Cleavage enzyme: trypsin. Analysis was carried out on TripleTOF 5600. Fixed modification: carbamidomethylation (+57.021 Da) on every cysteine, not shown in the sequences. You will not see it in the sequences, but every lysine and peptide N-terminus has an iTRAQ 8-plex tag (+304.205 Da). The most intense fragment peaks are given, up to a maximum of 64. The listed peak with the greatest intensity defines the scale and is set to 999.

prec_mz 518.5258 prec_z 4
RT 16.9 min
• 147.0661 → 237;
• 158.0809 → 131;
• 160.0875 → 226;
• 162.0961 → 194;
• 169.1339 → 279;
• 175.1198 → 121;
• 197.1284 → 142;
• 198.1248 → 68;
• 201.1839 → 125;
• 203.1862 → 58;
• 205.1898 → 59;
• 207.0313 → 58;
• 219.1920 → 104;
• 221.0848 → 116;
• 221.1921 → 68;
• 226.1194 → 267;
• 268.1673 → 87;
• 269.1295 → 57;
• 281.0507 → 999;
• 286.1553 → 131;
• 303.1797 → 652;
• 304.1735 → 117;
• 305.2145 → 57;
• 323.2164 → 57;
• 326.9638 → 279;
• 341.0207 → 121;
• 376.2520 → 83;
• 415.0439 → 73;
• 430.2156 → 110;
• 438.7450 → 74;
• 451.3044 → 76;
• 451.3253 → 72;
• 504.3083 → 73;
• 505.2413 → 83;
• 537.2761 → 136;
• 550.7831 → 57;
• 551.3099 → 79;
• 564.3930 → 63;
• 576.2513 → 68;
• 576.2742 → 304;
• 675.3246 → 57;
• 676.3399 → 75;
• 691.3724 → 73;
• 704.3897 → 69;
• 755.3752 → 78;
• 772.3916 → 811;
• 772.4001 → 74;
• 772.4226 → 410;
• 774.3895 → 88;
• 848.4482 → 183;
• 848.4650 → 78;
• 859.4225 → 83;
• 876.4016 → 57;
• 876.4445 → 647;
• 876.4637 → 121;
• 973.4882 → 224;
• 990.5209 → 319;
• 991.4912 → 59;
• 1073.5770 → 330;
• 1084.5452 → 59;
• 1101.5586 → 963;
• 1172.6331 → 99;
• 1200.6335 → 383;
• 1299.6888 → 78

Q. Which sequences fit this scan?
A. DRDGQPQVVPVASDQR
Probability correct: 0.99

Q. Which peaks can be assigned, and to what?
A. y1 175.12, y2 303.18, y4 505.24, y5 576.27, y7 772.39, b3 691.37, b5 876.44, b6 973.49, b7 1101.56, b8 1200.63, b9 1299.69, y2-NH3 286.16, y7-NH3 755.38, b5-NH3 859.42, b5-NH3^2+ 430.22, b7-NH3 1084.55, a5 848.45, a8 1172.63, int(VP-CO) 169.13, int(VP) 197.13, int(QP-CO) 198.12, int(QP) 226.12, int(PVA) 268.17, cleaved tag 305.21

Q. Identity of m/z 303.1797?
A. m/z 303.1797 is due to y2, that is, the last 2 residues (QR), charge 1+.

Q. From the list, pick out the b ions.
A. b3, b5, b6, b7, b8 and b9.